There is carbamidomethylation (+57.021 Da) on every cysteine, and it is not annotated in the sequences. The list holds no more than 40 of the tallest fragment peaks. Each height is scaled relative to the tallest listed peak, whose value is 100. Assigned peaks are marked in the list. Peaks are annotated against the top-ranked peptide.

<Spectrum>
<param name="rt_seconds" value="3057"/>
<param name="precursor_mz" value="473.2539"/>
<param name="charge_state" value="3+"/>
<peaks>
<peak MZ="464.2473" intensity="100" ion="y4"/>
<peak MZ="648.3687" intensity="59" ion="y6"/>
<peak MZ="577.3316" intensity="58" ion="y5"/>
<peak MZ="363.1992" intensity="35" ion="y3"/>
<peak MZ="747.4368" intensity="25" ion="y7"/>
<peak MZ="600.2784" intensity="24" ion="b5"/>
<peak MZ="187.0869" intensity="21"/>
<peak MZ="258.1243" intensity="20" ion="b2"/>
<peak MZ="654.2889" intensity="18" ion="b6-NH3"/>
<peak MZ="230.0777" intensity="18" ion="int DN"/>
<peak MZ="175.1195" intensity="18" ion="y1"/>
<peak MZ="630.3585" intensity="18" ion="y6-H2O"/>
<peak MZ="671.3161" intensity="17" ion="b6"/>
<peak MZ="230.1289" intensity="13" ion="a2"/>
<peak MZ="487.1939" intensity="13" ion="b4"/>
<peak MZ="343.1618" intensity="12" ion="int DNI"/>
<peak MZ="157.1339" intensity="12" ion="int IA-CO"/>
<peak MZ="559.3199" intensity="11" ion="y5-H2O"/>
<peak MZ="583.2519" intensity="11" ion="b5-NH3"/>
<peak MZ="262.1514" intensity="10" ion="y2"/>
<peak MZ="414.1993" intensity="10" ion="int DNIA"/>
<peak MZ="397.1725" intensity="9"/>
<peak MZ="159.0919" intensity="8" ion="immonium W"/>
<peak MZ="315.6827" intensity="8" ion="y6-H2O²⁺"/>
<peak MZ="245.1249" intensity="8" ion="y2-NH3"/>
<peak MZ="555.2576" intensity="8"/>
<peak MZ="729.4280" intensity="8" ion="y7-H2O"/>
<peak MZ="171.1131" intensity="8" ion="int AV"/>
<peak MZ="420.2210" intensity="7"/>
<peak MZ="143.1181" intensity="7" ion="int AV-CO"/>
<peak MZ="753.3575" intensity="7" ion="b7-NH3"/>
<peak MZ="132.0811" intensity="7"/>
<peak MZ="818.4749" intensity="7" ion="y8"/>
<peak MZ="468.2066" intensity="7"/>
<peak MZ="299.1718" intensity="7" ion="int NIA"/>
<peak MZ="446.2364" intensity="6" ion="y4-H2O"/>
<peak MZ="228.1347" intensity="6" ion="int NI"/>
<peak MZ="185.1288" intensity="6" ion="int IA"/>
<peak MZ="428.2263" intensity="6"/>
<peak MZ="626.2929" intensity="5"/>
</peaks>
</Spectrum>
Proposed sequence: AWDNIAVALTTSR
Conf.: high
Modifications: none | Elemental formula: C62H100N18O20 | Theoretical neutral mass: 1416.7361 Da | Bonds covered: 10 of 12 | Organism: Homo sapiens | Residues whose order the peaks leave open: A1-W2, D3-N4

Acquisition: This sample is of Homo sapiens origin. Enzyme used for proteolysis: trypsin. Peptide fragmentation: HCD.